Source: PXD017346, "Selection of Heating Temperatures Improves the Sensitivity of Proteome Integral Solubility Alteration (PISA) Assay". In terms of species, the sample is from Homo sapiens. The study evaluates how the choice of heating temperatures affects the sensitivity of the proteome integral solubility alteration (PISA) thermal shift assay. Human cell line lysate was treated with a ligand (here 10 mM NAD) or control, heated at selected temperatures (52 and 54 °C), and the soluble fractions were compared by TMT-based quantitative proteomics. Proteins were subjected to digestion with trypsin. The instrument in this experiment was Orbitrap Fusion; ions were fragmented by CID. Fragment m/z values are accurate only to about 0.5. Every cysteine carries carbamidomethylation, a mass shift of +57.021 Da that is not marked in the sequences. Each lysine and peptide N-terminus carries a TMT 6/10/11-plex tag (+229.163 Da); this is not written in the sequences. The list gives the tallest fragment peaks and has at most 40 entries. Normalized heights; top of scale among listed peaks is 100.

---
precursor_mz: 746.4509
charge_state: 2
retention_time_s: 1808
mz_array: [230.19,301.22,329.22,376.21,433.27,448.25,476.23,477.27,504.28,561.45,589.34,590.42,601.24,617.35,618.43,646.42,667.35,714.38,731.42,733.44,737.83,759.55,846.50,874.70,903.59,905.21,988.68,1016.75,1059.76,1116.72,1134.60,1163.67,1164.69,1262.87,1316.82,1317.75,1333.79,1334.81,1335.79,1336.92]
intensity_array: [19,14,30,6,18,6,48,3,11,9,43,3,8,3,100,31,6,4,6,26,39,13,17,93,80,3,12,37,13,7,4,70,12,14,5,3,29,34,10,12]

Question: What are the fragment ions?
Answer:
mz,ion
301.22,a1
329.22,b1
376.21,y1
433.27,y2
448.25,a2
476.23,b2
477.27,b2 isotope
504.28,y3
561.45,a3
589.34,b3
590.42,b3 isotope
601.24,y4-NH3
618.43,y4
646.42,b4
731.42,a5
733.44,y5
737.83,p-H2O++
759.55,b5
846.50,y6
874.70,b6
903.59,y7
988.68,b7
1016.75,y8
1059.76,b8
1116.72,b9
1163.67,y9
1164.69,y9 isotope

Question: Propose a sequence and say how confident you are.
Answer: VFLGLDNAGK (very strong, 99%)

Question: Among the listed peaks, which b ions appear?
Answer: b1, b2, b3, b4, b5, b6, b7, b8 and b9.

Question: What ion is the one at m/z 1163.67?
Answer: m/z 1163.67 is y9: the last 9 residues (FLGLDNAGK), charge 1+.

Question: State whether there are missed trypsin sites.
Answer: Missed sites: 0.